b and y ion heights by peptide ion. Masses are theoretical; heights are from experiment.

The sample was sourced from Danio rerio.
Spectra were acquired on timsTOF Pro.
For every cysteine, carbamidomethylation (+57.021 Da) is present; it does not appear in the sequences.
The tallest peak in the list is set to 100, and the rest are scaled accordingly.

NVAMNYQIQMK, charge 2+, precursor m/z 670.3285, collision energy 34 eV
214.119 35 b2
278.153 23 y2
285.156 50 b3
406.212 45 y3
416.196 23 b4
519.296 100 y4
530.239 22 b5
647.354 44 y5
693.302 8 b6
810.418 30 y6
821.361 33 b7
924.461 23 y7
1055.501 32 y8
1126.538 35 y9

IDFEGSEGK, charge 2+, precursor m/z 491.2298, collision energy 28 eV
229.118 6 b2
333.177 24 y3
376.187 11 b3
420.209 19 y4
477.230 100 y5
562.251 23 b5
606.273 27 y6
753.341 46 y7
868.368 58 y8

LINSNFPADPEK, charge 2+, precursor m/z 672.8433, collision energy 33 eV
227.175 23 b2
276.155 9 y2
341.218 30 b3
373.208 96 y3
428.250 22 b4
488.235 9 y4
542.293 17 b5
559.272 23 y5
656.325 100 y6
689.362 26 b6
803.393 23 y7
857.452 5 b8
917.436 24 y8
972.479 3 b9
1004.468 10 y9
1118.511 41 y10
1231.595 4 y11

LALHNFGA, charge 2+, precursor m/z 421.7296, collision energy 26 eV
294.145 48 y3
298.213 39 b3
408.188 34 y4
435.271 38 b4
545.247 52 y5
549.314 63 b5
658.331 100 y6
696.383 47 b6
729.368 35 y7
753.404 75 b7

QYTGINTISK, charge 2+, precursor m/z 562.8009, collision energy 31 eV
234.145 23 y2
292.129 5 b2
347.229 18 y3
393.177 14 b3
448.277 34 y4
450.198 2 b4
562.320 100 y5
563.282 3 b5
675.404 18 y6
677.325 7 b6
732.425 60 y7
778.373 12 b7
833.473 58 y8
978.489 4 b9
996.536 17 y9

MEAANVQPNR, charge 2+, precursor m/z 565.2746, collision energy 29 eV
261.090 54 b2
332.127 74 b3
386.215 14 y3
403.165 48 b4
514.273 100 y4
517.208 54 b5
613.342 23 y5
616.276 21 b6
727.385 10 y6
798.422 49 y7
869.459 86 y8
998.501 57 y9

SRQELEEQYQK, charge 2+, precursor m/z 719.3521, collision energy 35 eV
275.171 100 y2
372.199 32 b3
501.242 75 b4
566.293 65 y4
614.326 29 b5
695.336 29 y5
743.368 38 b6
872.411 16 b7
1000.469 55 b8
1163.533 43 b9
1291.591 51 b10

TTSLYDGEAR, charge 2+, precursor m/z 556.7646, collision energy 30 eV
246.156 100 y2
375.199 29 y3
403.219 11 b4
432.220 59 y4
547.247 69 y5
710.310 98 y6
823.394 51 y7
867.373 10 b8
910.427 84 y8
938.410 9 b9
1011.474 11 y9

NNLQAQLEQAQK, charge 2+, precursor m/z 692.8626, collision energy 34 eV
229.093 40 b2
342.177 100 b3
346.208 50 y3
470.236 43 b4
474.267 49 y4
541.273 23 b5
603.310 53 y5
669.331 65 b6
716.394 52 y6
782.416 8 b7
844.452 31 y7
915.489 52 y8
1043.548 8 y9
1110.554 21 b10
1156.632 28 y10

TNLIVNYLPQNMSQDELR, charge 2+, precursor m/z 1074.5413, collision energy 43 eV
329.182 39 b3
417.246 81 y3
442.266 47 b4
541.334 10 b5
660.331 27 y5
747.363 100 y6
818.441 43 b7
878.404 22 y7
931.525 13 b8
992.447 47 y8
1028.578 10 b9
1120.505 11 y9
1217.558 10 y10
1270.679 42 b11
1330.642 48 y11
1607.748 37 y13

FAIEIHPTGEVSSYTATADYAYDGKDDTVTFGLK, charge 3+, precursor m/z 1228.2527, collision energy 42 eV
317.218 98 y3
461.239 66 b4
464.287 41 y4
565.334 77 y5
574.324 30 b5
590.814 100 y11++
711.382 64 b6
1077.505 20 b20++

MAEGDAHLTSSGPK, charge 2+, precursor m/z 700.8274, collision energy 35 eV
203.085 14 b2
244.166 100 y2
301.187 47 y3
332.127 62 b3
388.219 73 y4
475.251 58 y5
504.176 58 b5
575.213 30 b6
576.299 93 y6
689.383 42 y7
712.272 21 b7
825.356 42 b8
826.442 55 y8
897.479 81 y9
1012.506 15 y10
1069.527 32 y11
1100.468 15 b11
1157.489 16 b12
1269.607 55 y13

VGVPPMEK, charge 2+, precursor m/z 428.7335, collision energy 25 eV
276.155 8 y2
353.218 5 b4
407.196 32 y3
504.249 26 y4
601.301 100 y5
700.370 17 y6
757.391 14 y7

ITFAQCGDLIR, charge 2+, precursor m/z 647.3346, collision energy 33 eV
215.139 36 b2
288.203 29 y2
362.207 15 b3
401.287 47 y3
433.245 77 b4
516.314 86 y4
561.303 27 b5
573.336 100 y5
721.334 38 b6
733.366 74 y6
861.425 27 y7
893.382 17 b8
932.462 29 y8
1079.530 53 y9
1180.578 14 y10